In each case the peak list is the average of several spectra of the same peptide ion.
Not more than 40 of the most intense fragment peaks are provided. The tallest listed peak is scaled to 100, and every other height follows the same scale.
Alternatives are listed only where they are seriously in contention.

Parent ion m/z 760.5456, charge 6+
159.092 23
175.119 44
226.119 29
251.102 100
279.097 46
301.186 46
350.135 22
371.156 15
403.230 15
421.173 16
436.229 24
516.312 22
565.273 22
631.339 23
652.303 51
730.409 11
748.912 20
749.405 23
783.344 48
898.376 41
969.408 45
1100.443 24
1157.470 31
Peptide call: VKPIRDEDGLAIDFEIEGEYPQFGNNDPRVDDLAVDLVER (60%)
Peak labels:
* 175.119 = y1
* 403.230 = y3
* 516.312 = y4
* 631.339 = y5
* 730.409 = y6
* 748.912 = y13^2
* 749.405 = y13^2 13C

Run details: Organism: Escherichia coli. The experiment used HCD for fragmentation.